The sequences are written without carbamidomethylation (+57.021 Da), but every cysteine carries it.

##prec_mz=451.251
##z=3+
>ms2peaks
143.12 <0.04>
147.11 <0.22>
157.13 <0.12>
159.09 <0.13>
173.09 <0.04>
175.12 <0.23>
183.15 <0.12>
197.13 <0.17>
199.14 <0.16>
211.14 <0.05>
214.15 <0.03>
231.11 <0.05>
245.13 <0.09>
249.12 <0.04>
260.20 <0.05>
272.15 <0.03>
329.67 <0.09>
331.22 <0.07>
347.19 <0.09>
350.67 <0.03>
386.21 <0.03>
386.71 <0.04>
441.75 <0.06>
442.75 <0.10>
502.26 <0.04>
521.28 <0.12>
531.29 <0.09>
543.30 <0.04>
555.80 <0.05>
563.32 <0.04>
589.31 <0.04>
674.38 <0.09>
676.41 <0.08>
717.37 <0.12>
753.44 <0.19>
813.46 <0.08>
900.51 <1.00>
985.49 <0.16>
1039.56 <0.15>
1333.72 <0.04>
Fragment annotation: {"147.11": "y1", "1039.56": "y9", "521.28": "b5-H2O", "347.19": "y9+++", "329.67": "b6-H2O++", "813.46": "y7", "676.41": "y6", "555.80": "y10++", "260.20": "y2", "563.32": "y5", "502.26": "b9-H2O++", "214.15": "a2", "386.21": "b7-H2O++"}
Candidates:
- QLAPEHLMTAIK: high, 99%
Mods: none; Formula: C60H102N16O17S; Backbone bonds with an ion: 7 of 11; Protein match: Exportin-2 (xpo-2, Q965V4); Residues: 481-492; Measured neutral mass: 1350.731 Da; Order not shown by the fragments: Q1-L2, P4-E5, M8-A10

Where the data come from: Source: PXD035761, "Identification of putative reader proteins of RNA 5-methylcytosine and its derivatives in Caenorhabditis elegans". Organism(s): Caenorhabditis elegans. Sample details: material: whole worm lysate, RNA bait pulldown; time: gravid adult; medium: NGM plates with E. coli HB101. The protease here was trypsin. The experiment used Q Exactive as its mass spectrometer. Charge deconvolution was applied to those fragments whose charge was readable.